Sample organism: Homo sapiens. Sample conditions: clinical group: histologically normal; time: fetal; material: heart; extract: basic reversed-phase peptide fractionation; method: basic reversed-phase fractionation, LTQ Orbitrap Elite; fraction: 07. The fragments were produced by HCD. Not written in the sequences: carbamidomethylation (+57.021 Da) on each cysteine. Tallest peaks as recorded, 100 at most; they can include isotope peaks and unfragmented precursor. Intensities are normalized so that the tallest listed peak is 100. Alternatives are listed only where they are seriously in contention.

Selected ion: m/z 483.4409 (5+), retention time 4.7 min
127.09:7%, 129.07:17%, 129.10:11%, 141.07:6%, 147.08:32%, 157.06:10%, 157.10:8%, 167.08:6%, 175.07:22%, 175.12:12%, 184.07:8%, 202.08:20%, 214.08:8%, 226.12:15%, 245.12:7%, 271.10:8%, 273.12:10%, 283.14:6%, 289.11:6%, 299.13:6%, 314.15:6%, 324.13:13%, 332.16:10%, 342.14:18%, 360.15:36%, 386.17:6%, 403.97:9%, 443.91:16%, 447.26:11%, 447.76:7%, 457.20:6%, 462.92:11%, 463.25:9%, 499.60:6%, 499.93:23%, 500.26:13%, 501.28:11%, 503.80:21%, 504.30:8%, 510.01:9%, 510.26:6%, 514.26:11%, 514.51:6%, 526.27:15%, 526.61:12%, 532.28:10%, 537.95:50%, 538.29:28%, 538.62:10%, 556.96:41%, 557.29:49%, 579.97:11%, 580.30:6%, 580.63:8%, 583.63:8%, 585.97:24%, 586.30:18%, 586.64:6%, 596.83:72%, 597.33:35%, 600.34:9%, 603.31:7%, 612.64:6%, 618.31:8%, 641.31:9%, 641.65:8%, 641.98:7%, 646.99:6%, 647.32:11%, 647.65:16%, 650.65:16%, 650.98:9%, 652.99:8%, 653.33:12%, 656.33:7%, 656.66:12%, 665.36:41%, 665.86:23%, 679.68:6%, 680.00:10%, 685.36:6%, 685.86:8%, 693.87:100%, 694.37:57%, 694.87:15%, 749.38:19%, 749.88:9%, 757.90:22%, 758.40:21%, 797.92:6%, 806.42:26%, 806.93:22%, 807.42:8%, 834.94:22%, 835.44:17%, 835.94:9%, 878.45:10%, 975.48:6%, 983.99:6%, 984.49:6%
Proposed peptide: SSGGAPSNSGPQGHGEIHRVPTQR - very high
Chemical formula: C98H157N37O35; Theoretical neutral mass: 2412.1643 Da; Cleavages seen: 16 of 23; Species: Homo sapiens; Stretches of unproven order: S7-N8, G15-E16, H18-R19, P21-Q23
Assigned peaks:
- GA internal, 129.07
- a2, 147.08
- b2-H2O, 157.06
- b2, 175.07
- y1, 175.12
- SN-H2O internal, 184.07
- SN internal, 202.08
- b3-H2O, 214.08
- PQ internal, 226.12
- b4-H2O, 271.10
- SGGA internal, 273.12
- GPQ internal, 283.14
- b4, 289.11
- PSN internal, 299.13
- HGE internal, 324.13
- a5, 332.16
- b5-H2O, 342.14
- b5, 360.15
- PSNS internal, 386.17
- y11(3+), 443.91
- y7(2+), 447.26
- y7(2+) M+1, 447.76
- b6, 457.20
- y12(3+), 462.92
- y12(3+) M+1, 463.25
- y4, 501.28
- y8(2+), 503.80
- y8(2+) M+1, 504.30
- y14(3+), 537.95
- y14(3+) M+1, 538.29
- y14(3+) M+2, 538.62
- y15(3+), 556.96
- y15(3+) M+1, 557.29
- y16(3+), 585.97
- y16(3+) M+1, 586.30
- y16(3+) M+2, 586.64
- y10(2+), 596.83
- y10(2+) M+1, 597.33
- y5, 600.34
- y18(3+), 652.99
- y18(3+) M+1, 653.33
- y11(2+), 665.36
- y11(2+) M+1, 665.86
- y12(2+), 693.87
- y12(2+) M+1, 694.37
- y12(2+) M+2, 694.87
- y13-NH3(2+), 749.38
- y13-NH3(2+) M+1, 749.88
- y13(2+), 757.90
- y13(2+) M+1, 758.40
- y14-NH3(2+), 797.92
- y14(2+), 806.42
- y14(2+) M+1, 806.93
- y14(2+) M+2, 807.42
- y15(2+), 834.94
- y15(2+) M+1, 835.44
- y15(2+) M+2, 835.94
- y16(2+), 878.45